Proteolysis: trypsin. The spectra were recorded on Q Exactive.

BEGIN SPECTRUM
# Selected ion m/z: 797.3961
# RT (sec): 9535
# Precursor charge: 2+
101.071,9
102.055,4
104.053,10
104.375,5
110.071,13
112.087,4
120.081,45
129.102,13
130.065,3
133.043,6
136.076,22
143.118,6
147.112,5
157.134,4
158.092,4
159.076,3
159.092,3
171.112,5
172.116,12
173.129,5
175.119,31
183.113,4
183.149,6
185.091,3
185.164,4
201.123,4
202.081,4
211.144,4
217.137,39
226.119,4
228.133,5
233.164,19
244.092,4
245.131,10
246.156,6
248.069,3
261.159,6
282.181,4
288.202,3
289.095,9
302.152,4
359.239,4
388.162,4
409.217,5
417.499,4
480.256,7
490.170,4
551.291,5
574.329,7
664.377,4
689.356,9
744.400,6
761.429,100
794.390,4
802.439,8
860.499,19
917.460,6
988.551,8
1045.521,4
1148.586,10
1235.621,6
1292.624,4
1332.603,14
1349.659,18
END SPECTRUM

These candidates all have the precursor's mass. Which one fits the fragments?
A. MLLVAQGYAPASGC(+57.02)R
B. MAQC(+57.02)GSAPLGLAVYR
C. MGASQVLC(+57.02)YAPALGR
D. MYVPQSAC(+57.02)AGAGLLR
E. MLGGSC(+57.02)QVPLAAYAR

E (MLGGSC(+57.02)QVPLAAYAR). The b and y ions that match come to 3 for A, 1 for B, 1 for C, 3 for D and 14 for E.

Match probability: 99%
Peak annotations:
y1	175.119
y2	246.156
y3	409.217
y4	480.256
y5	551.291
y6	664.377
y7	761.429
y8	860.499
y9	988.551
y10	1148.586
y11	1235.621
y13	1349.659
b2	245.131
b3	302.152
y1-NH3	158.092
y7-NH3	744.400
a2	217.137
internal LG-CO	143.118
internal LG	171.112
internal PL-CO	183.149
internal GGS	202.081
internal PL	211.144
internal QV	228.133
internal SC(+57.02)	248.069
internal PLA	282.181
internal C(+57.02)Q	289.095
internal C(+57.02)QV	388.162
Q immonium	101.071
M immonium	104.053
R-NH3 immonium	112.087
C(cam) immonium	133.043
Y immonium	136.076